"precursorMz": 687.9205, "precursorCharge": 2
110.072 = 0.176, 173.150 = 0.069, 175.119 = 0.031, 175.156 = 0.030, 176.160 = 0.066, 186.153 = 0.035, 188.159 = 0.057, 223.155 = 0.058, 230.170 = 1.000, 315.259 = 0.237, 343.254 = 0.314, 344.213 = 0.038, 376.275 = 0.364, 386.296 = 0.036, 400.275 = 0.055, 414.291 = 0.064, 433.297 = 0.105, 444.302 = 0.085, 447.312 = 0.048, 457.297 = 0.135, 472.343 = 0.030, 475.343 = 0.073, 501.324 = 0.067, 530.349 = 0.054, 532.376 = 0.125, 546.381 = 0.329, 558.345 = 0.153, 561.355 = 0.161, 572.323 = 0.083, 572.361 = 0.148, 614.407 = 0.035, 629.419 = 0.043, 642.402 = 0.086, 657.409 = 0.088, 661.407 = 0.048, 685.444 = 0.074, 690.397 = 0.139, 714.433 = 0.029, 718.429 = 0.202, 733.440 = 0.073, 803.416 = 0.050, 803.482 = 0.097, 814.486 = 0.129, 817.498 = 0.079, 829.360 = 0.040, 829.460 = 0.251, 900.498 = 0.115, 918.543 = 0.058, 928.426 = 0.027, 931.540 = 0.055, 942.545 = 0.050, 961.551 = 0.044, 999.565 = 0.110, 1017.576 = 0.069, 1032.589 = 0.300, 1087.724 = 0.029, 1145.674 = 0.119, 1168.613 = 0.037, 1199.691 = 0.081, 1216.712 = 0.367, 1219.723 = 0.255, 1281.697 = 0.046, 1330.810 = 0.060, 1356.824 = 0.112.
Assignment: [+229.1629]-INTVGDAVK[+229.1629] - secure, 99%
Modifications: a TMT 6/10/11-plex tag on the N-terminus and a TMT 6/10/11-plex tag on K9
Molecular formula: C55[13C]8H109N13[15N]2O18
Calculated monoisotopic mass: 1373.8284 Da
Explained intensity: 52%
Cleavages seen: 8 of 8
Measured neutral mass: 1373.826 Da
Fragment annotation:
110.072 = 0.176 none, 173.150 = 0.069 none, 175.119 = 0.031 none, 175.156 = 0.030 none, 176.160 = 0.066 none, 186.153 = 0.035 none, 188.159 = 0.057 none, 223.155 = 0.058 none, 230.170 = 1.000 whole tag, 315.259 = 0.237 a1, 343.254 = 0.314 b1, 344.213 = 0.038 none, 376.275 = 0.364 y1, 386.296 = 0.036 none, 400.275 = 0.055 none, 414.291 = 0.064 none, 433.297 = 0.105 none, 444.302 = 0.085 none, 447.312 = 0.048 none, 457.297 = 0.135 b2, 472.343 = 0.030 none, 475.343 = 0.073 y2, 501.324 = 0.067 none, 530.349 = 0.054 a3, 532.376 = 0.125 none, 546.381 = 0.329 y3, 558.345 = 0.153 b3, 561.355 = 0.161 none, 572.323 = 0.083 none, 572.361 = 0.148 none, 614.407 = 0.035 none, 629.419 = 0.043 a4, 642.402 = 0.086 none, 657.409 = 0.088 b4, 661.407 = 0.048 y4, 685.444 = 0.074 none, 690.397 = 0.139 none, 714.433 = 0.029 b5, 718.429 = 0.202 y5, 733.440 = 0.073 none, 803.416 = 0.050 none, 803.482 = 0.097 none, 814.486 = 0.129 none, 817.498 = 0.079 y6, 829.360 = 0.040 none, 829.460 = 0.251 b6, 900.498 = 0.115 b7, 918.543 = 0.058 y7, 928.426 = 0.027 none, 931.540 = 0.055 none, 942.545 = 0.050 none, 961.551 = 0.044 none, 999.565 = 0.110 b8, 1017.576 = 0.069 none, 1032.589 = 0.300 y8, 1087.724 = 0.029 none, 1145.674 = 0.119 none, 1168.613 = 0.037 none, 1199.691 = 0.081 none, 1216.712 = 0.367 none, 1219.723 = 0.255 none, 1281.697 = 0.046 none, 1330.810 = 0.060 none, 1356.824 = 0.112 none.

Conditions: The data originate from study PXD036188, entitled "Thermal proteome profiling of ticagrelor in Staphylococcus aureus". The specimen is from Staphylococcus aureus. Cells or lysate treated with ticagrelor doses, heated across a temperature range; soluble protein collected, processed by modified SP3, trypsin-digested, TMT-labelled, analysed by shotgun LC-MS/MS on a Q Exactive Orbitrap. Sample conditions: tmt mix: ticagrelor doses and temperatures (2D thermal proteome profiling). Digestion was done with trypsin. Mass spectrometer: Q Exactive.